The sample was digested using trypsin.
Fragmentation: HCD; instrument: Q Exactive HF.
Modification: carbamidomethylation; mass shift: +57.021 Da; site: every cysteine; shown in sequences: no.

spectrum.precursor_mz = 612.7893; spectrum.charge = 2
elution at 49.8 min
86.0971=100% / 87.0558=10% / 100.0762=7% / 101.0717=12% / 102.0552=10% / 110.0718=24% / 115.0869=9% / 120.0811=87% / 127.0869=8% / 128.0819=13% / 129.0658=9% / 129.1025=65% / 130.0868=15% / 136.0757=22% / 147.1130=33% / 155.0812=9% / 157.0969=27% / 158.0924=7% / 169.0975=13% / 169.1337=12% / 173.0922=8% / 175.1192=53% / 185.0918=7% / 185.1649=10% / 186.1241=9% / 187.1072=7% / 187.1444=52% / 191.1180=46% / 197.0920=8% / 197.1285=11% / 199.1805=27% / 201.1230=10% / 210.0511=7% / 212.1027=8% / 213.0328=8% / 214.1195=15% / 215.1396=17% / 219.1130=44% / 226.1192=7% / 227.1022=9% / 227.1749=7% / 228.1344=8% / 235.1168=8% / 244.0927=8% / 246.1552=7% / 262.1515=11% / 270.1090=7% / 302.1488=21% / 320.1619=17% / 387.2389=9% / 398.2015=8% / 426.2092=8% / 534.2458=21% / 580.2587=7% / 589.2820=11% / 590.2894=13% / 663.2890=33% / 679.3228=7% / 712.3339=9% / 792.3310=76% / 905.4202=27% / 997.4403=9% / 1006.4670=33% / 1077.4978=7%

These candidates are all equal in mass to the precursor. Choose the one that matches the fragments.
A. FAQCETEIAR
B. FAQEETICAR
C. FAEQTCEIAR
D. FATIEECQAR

FATIEECQAR, choice D. b and y ions matched: 5 for A, 5 for B, 5 for C and 10 for D.

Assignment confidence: 99%
Fragment assignments:
175.12 y1 +R
246.16 y2 +A
534.25 y4 +CQ
663.29 y5 +E
792.33 y6 +E
905.42 y7 +I
1006.47 y8 +T
1077.50 y9 +A
219.11 b2 +FA
320.16 b3 +T
158.09 y1-NH3
302.15 b3-H2O
191.12 a2
155.08 internal AT-H2O
173.09 internal AT
187.14 internal TI-CO
197.13 internal TI-H2O
215.14 internal TI
86.10 immonium L/I
101.07 immonium Q
102.06 immonium E
120.08 immonium F